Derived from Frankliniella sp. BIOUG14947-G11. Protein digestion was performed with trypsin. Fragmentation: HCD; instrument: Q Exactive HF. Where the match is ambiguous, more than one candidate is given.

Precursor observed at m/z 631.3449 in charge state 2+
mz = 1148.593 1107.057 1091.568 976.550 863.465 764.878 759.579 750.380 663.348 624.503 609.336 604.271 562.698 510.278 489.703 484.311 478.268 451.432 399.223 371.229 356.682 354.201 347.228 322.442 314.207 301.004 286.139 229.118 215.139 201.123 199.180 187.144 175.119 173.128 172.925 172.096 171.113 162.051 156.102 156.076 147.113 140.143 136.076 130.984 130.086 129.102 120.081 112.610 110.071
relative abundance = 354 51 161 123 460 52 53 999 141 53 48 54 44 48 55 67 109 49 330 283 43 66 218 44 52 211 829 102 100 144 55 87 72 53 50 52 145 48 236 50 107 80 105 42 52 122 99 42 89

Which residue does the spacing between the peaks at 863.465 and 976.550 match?
Difference 113.085, in line with leucine or isoleucine (L/I) (residue mass 113.084).

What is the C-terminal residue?
K, that is, lysine.

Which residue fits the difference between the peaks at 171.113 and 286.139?
The spacing comes out at 115.026. That corresponds to aspartate (D), residue mass 115.027.

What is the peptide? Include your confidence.
1) IGDLISNAMK[+72.0211]K 0.90

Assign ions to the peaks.
y6 at 750.380; b3 at 286.139; y7 at 863.465; y10 at 1148.593; b4 at 399.223; a4 at 371.229; y2 at 347.228; y9 at 1091.568; b2 at 171.113; internal-IS at 201.123; y5 at 663.348; y8 at 976.550; y1-18 at 129.102; y3 at 478.268; y1 at 147.113; internal-DL at 229.118; internal-IS-28 at 173.128; internal-LIS at 314.207; y1-17 at 130.086

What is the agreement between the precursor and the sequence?
Using the theoretical m/z of 631.3447, one obtains an error of +0.4 ppm.

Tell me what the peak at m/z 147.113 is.
Ion: y1. m/z: 147.113. Corresponds to the last residue (K), charge 1+.